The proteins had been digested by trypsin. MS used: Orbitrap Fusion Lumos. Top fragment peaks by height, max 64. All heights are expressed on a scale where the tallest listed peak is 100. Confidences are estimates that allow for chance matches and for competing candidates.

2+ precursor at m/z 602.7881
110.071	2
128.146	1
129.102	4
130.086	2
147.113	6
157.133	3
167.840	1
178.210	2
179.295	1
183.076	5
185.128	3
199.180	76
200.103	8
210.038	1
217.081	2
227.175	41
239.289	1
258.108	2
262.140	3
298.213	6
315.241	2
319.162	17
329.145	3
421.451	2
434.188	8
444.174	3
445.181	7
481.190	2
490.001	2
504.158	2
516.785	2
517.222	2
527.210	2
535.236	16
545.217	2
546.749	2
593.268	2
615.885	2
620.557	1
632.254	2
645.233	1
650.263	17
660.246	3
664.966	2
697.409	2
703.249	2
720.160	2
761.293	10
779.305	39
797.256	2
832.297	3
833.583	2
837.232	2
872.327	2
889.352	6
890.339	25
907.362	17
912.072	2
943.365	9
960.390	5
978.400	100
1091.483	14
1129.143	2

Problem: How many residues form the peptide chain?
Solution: Length: 11 residues.

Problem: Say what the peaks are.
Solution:
129.102: y(1)-H2O
130.086: y(1)-NH3
147.113: y(1)
157.133: internal LA-CO
185.128: internal LA
199.180: a(2)
200.103: internal AQ
217.081: internal DT
227.175: b(2)
258.108: internal QE
262.140: y(2)
298.213: b(3)
319.162: y(3)
329.145: internal AQE
434.188: y(4)
444.174: internal AQED
445.181: y(8)-H2O++
481.190: y(9)-NH3++
517.222: y(5)-H2O
535.236: y(5)
632.254: y(6)-H2O
650.263: y(6)
761.293: y(7)-H2O
779.305: y(7)
889.352: y(8)-H2O
890.339: y(8)-NH3
907.362: y(8)
960.390: y(9)-H2O
978.400: y(9)
1091.483: y(10)

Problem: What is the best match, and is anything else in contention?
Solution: LLAQEDTDGDK
Probability correct: 0.99